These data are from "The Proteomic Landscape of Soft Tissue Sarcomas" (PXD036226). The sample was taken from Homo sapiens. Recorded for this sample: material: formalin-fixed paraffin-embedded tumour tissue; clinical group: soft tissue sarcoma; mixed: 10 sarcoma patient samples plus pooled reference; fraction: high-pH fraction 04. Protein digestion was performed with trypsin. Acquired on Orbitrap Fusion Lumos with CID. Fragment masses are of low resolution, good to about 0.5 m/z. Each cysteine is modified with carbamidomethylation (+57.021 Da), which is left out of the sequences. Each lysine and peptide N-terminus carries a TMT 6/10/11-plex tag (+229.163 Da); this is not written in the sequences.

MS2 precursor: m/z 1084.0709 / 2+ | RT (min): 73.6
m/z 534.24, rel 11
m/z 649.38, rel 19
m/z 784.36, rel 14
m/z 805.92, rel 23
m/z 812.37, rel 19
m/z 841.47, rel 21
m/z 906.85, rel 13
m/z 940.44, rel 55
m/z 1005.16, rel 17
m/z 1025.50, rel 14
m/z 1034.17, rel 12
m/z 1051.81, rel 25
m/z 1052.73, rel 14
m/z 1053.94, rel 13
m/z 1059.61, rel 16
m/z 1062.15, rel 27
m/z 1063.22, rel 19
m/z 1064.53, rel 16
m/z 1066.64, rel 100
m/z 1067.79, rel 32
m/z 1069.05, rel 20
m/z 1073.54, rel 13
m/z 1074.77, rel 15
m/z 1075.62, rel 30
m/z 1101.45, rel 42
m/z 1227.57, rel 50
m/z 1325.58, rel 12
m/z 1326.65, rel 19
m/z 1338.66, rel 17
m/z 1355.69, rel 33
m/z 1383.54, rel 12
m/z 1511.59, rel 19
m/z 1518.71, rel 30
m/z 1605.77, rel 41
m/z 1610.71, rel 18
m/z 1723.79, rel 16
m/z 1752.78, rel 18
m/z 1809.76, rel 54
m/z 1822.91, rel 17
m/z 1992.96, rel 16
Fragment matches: 841.47 [y8], 1227.57 [y11], 1355.69 [y12], 1518.71 [y13], 1605.77 [y14], 1752.78 [y15], 1809.76 [y16], 649.38 [b4], 812.37 [b5], 940.44 [b6], 1326.65 [b9], 1383.54 [b10], 1511.59 [b11], 1610.71 [b12], 1723.79 [b13], 1822.91 [b14], 1992.96 [b16], 1338.66 [y12-NH3], 534.24 [a3 or y10++], 784.36 [a5 or y7]
ID: QGFSYQCPQ(deam)GQVIVAVR
Probability correct: 90%
Close rivals: QGFSYQ(deam)CPQGQVIVAVR, 5%
Modified residues: deamidation on Q9
Calculated mass: 2166.1095 Da
Error: +8.2 ppm
Matched intensity: 51%
Bond coverage: 13 of 16
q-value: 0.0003
Source protein: Dermatopontin (DPT, Q07507)
Location: 44-60
Residues whose order the peaks leave open: C7-Q9, A15-V16